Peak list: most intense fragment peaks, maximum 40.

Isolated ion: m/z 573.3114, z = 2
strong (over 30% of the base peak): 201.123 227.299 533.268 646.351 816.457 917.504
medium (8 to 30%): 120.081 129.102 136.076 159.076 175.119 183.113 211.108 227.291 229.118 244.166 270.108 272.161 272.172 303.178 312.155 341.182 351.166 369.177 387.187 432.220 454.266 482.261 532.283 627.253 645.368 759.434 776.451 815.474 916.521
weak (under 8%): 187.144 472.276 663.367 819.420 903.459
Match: EVTGIITQ[+0.9840]GAR
Match probability: 99%
Modified residues: deamidation on Q8 | Formula: C48H84N14O18 | Calculated mass: 1144.6088 Da | Explained intensity: 59% | Bonds covered: 8 of 10 | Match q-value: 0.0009 | Protein's organism: Homo sapiens | Observed mass: 1144.608 Da | Residues the ladder does not order: E1-V2, G9-A10
Marked peaks: 175.119 y1, 303.178 y3, 432.220 y4, 533.268 y5, 646.351 y6, 759.434 y7, 816.457 y8, 917.504 y9, 229.118 b2, 387.187 b4, 211.108 b2-H2O, 312.155 b3-H2O, 369.177 b4-H2O, 482.261 b5-H2O, 201.123 a2, 159.076 TG internal, 272.161 TGI internal

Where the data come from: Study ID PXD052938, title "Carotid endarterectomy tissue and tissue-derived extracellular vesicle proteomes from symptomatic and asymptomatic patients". The material is from Homo sapiens. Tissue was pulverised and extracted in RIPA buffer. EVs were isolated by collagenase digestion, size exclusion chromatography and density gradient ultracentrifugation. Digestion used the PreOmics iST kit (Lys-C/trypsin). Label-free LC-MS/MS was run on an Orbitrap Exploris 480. The peptides come from proteins digested with trypsin. Acquisition: HCD on Orbitrap Exploris 480.